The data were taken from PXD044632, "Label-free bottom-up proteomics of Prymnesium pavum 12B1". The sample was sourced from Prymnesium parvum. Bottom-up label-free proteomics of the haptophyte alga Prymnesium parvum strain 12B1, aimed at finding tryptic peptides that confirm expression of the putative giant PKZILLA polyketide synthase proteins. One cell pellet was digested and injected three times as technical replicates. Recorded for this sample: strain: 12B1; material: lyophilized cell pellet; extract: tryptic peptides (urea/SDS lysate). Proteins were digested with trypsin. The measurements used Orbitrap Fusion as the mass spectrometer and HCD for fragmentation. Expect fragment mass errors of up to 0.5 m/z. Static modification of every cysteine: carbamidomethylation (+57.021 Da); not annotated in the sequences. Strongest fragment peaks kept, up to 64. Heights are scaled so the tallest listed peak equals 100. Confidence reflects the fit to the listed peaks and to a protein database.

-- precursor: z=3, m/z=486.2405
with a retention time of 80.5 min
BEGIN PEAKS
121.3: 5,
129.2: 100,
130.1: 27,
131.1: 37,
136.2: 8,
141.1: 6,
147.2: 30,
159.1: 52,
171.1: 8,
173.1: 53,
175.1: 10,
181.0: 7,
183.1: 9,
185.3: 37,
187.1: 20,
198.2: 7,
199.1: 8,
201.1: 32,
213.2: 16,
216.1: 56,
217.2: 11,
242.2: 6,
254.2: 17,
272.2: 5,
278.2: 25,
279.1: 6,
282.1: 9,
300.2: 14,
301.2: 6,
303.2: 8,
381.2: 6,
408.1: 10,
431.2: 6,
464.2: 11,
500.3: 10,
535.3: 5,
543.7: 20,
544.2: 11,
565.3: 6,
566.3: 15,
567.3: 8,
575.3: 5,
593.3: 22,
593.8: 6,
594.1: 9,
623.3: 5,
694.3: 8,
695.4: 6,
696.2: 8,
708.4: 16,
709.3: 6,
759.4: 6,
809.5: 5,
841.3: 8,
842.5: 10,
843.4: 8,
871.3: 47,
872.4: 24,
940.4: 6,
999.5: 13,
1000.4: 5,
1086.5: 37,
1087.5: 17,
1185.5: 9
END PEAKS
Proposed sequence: ASLVSKYDEWMK
Est. probability: 0.99
PTMs: none
Chemical formula: C66H101N15O20S
Monoisotopic mass: 1455.7068 Da
Precursor mass error: -4.9 ppm
Backbone bonds with an ion: 9 of 11
Labelled peaks: 129.2 is y1-H2O, 131.1 is a2, 136.2 is Y immonium, 141.1 is b2-H2O, 147.2 is y1, 254.2 is b3-H2O, 272.2 is b3, 278.2 is y2, 464.2 is y3, 500.3 is y7^2, 543.7 is y8^2, 575.3 is y4-H2O, 593.3 is y4, 593.8 is y9^2, 708.4 is y5, 709.3 is y5 M+1, 871.3 is y6, 872.4 is y6 M+1, 999.5 is y7, 1000.4 is y7 M+1, 1086.5 is y8, 1087.5 is y8 M+1, 1185.5 is y9